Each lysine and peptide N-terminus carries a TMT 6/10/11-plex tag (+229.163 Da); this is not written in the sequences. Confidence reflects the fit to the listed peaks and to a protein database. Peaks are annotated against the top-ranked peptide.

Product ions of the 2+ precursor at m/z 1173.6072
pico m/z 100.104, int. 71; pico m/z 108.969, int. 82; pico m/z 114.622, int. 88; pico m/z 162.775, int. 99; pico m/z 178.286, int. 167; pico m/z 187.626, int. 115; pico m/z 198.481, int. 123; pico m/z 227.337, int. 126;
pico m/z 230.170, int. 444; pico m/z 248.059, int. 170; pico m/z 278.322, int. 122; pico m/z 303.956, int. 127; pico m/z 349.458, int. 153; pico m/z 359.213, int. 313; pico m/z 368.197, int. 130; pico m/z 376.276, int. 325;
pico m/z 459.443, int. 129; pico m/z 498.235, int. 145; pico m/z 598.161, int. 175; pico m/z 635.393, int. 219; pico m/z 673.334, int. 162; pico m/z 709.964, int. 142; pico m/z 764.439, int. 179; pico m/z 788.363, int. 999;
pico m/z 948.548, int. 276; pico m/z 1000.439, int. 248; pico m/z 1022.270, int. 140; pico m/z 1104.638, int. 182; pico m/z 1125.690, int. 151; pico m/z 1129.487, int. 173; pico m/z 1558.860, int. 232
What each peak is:
m/z 376.276: y1+
m/z 635.393: y4+
m/z 764.439: y5+
m/z 948.548: y7+
m/z 1104.638: y9+
m/z 1558.860: y13+
m/z 359.213: b1+
m/z 673.334: b4+
m/z 788.363: b5+
m/z 1000.439: b7+
m/z 1129.487: b8+
m/z 230.170: cleaved tag
Top candidate: EEGQDPDEIGVALEATSK - 0.99
Mods: only the fixed ones
Matched intensity: 60%
Backbone bonds with an ion: 10 of 17
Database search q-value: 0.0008
Protein's organism: Canis lupus

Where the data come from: The sample comes from Canis lupus familiaris. Recorded for this sample: strain: MDCK-II. Proteins were proteolysed with trypsin. Recorded on Orbitrap Fusion Lumos.